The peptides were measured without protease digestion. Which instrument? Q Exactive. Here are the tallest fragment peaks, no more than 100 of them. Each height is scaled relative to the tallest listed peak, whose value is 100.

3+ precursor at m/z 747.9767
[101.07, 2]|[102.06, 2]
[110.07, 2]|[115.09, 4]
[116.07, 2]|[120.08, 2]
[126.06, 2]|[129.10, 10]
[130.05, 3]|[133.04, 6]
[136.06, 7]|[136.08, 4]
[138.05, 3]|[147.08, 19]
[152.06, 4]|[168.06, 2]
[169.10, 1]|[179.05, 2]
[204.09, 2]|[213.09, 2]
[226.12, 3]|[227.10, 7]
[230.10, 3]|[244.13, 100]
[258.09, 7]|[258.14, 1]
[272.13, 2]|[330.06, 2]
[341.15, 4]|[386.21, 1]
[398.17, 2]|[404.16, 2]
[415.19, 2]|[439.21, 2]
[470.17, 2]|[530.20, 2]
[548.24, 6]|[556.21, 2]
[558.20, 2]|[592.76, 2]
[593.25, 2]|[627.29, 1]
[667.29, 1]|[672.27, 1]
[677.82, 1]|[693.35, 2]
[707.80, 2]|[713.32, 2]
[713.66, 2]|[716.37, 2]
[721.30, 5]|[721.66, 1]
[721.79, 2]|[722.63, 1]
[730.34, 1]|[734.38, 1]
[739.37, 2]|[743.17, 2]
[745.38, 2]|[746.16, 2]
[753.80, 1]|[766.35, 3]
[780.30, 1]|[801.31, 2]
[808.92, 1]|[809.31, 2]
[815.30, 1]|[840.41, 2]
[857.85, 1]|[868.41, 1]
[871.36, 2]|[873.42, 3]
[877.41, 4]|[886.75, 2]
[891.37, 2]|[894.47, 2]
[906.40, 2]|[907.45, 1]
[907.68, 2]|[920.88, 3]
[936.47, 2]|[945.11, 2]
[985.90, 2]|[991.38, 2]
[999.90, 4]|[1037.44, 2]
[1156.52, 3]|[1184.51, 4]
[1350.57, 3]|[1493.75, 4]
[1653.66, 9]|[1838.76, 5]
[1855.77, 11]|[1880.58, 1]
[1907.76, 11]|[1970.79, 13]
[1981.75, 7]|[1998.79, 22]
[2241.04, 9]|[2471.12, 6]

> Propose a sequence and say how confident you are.
RDFESNKC[Carbamidomethyl]FPC[Carbamidomethyl]PDQGC[Carbamidomethyl]PQ
Probability: 0.99

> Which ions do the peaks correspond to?
y1: 147.08
y2: 244.13
y3: 404.16
y7: 801.31
y16: 1970.79
y16++: 985.90
b2: 272.13
b4: 548.24
b7: 877.41
b7++: 439.21
b8: 1037.44
b9: 1184.51
b9++: 592.76
b11++: 721.30
b13: 1653.66
b14++: 891.37
b15: 1838.76
b16: 1998.79
b16++: 999.90
y1-NH3: 130.05
y2-H2O: 226.12
y2-NH3: 227.10
b16-NH3: 1981.75
b16-NH3++: 991.38
a9: 1156.52
internal PD: 213.09
internal PC[Carbamidomethyl]-CO: 230.10
internal PC[Carbamidomethyl]: 258.09
internal PDQ: 341.15
internal PDQG: 398.17
internal PC[Carbamidomethyl]PD: 470.17
internal PDQGC[Carbamidomethyl]: 558.20
Imm-Q: 101.07
Imm-E: 102.06
Imm-F: 120.08
Imm-C(cam): 133.04

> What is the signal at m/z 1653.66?
You are looking at b13 at m/z 1653.66, which corresponds to the first 13 residues (RDFESNKCFPCPD), charge 1+.